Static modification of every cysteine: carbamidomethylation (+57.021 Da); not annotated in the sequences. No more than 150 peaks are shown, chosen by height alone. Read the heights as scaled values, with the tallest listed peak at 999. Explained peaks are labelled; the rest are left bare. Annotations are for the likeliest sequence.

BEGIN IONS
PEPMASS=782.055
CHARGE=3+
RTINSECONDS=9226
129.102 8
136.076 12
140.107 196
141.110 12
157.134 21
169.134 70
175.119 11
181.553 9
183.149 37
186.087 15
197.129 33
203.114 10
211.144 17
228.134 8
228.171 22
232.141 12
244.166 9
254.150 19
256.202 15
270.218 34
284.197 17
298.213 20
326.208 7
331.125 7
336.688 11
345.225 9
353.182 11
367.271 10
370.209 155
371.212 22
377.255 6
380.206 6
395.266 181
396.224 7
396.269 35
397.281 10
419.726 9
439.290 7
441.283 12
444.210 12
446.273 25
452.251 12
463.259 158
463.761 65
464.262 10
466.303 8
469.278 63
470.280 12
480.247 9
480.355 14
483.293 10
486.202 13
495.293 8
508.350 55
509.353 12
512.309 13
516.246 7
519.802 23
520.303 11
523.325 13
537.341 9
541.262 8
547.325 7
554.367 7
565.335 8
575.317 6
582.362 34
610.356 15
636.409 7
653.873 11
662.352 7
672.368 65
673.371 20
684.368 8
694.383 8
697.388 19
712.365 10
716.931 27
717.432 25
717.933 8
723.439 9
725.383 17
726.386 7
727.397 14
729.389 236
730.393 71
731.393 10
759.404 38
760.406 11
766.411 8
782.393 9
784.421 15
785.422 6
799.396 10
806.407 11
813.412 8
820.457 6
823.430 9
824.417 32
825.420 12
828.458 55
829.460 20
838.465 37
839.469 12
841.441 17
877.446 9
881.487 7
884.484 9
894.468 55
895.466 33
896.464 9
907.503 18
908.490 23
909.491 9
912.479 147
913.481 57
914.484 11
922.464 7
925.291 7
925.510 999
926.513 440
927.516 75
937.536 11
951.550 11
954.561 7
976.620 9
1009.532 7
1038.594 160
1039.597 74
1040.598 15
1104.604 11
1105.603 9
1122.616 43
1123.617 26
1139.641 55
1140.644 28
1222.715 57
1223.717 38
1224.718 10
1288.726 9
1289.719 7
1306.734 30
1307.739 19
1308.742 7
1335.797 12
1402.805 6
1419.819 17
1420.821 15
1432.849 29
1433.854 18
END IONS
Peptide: no peptide assigned

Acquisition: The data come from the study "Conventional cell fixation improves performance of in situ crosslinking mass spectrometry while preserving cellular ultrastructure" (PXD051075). Species listed for the study: Escherichia coli and Homo sapiens. The sample was digested using trypsin. The instrument was Orbitrap Eclipse, and the fragmentation method was HCD.